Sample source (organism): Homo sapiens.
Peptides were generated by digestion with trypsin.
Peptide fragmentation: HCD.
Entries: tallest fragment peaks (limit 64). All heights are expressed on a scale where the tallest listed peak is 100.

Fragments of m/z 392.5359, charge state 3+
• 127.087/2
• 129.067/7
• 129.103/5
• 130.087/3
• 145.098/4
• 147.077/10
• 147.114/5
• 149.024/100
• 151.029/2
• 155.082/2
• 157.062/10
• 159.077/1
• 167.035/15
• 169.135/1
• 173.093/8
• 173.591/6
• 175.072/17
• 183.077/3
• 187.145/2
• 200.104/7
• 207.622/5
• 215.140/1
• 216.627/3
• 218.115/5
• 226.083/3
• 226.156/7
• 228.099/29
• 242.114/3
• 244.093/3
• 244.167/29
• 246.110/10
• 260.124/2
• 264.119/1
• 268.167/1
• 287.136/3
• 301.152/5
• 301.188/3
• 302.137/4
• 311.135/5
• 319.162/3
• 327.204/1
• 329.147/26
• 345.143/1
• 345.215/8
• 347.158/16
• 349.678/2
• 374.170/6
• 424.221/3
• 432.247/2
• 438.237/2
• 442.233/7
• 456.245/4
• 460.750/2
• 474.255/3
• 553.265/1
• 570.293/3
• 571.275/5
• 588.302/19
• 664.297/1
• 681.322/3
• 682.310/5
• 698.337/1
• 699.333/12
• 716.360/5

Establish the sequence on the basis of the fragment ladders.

Given a precursor m/z of 392.5359 and a charge of 3+, the neutral mass equals 1174.586 Da.

Beginning at water plus a proton (19.018), read the y ions from the C-terminus:
y1 147.114: +128.096 = K
y2 244.167: +97.053 = P
y3 345.215: +101.048 = T
y4 474.255: +129.040 = E
y6 716.360: +242.105 = a gap, perhaps N + Q
From the last y ion up to MH+: 459.23 = residues not identified by this step

From the N-terminus, the b series, with one proton (1.007) as its origin:
b2 175.072: +174.065 = possibly S + S
b3 246.110: +71.038 = A
b4 347.158: +101.048 = T
b6 588.302: +241.144 = a gap, perhaps L/I + Q

Given the precursor mass, the b ion at 347.158 and the y ion at 716.360 break bonds that are 113.08 apart: L/I
Given the precursor mass, the b ion at 588.302 and the y ion at 716.360 break bonds that are 128.06 apart: Q
Given the precursor mass, the b ion at 588.302 and the y ion at 474.255 break bonds that are 114.04 apart: N

These singly charged ions give only part of the sequence: (174.065 Da)ATLQNETPK. Each L may be isoleucine.

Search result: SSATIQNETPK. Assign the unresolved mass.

SS weighs 174.064, for the gap of 174.065.
The whole peptide comes to 1174.583 Da, against 1174.586 measured.

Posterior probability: 0.99
Ions assigned: 129.103 = y1-H2O, 130.087 = y1-NH3, 145.098 = internal AT-CO, 147.077 = a2, 147.114 = y1, 155.082 = internal AT-H2O, 157.062 = b2-H2O, 159.077 = internal SA, 173.093 = internal AT, 175.072 = b2, 187.145 = internal TI-CO, 215.140 = internal TI, 218.115 = a3, 226.083 = internal NE-H2O, 226.156 = y2-H2O, 228.099 = b3-H2O, 242.114 = internal SAT-H2O, 244.093 = internal NE, 244.167 = y2, 246.110 = b3, 260.124 = internal SAT, 319.162 = a4, 327.204 = y3-H2O, 329.147 = b4-H2O, 345.143 = internal NET, 345.215 = y3, 347.158 = b4, 349.678 = y6-H2O++, 442.233 = b5-H2O, 456.245 = y4-H2O, 474.255 = y4, 570.293 = b6-H2O, 571.275 = b6-NH3, 588.302 = b6, 699.333 = y6-NH3, 716.360 = y6